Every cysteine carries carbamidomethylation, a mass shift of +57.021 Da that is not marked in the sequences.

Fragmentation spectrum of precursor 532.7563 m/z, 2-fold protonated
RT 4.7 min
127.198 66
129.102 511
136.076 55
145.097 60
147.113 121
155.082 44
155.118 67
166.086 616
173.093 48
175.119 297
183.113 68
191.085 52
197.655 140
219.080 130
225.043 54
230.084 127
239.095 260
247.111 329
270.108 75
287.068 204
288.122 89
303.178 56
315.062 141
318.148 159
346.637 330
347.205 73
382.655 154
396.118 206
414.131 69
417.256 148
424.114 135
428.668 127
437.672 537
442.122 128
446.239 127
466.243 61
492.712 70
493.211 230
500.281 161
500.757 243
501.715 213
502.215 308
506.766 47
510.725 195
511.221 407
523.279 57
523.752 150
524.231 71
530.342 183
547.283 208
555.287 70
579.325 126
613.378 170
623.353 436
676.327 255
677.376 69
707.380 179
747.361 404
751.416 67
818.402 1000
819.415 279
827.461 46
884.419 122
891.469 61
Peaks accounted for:
175.119 → y1 +R
347.205 → y3 +AT
547.283 → y5 +AE
676.327 → y6 +E
747.361 → y7 +A
818.402 → y8 +A
247.111 → b2 +VM[+15.9949]
318.148 → b3 +A
183.113 → b2-64
500.757 → prec-64(2+)
523.752 → prec-18(2+)
Ranking:
- VM[+15.9949]AAEAEATR (99%)
Modifications: oxidation on M2
Formula: C42H73N13O17S
Calculated mass: 1063.4968 Da
Observed mass: 1063.498 Da

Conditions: Peptides were produced with trypsin as the protease. The data were collected using HCD fragmentation.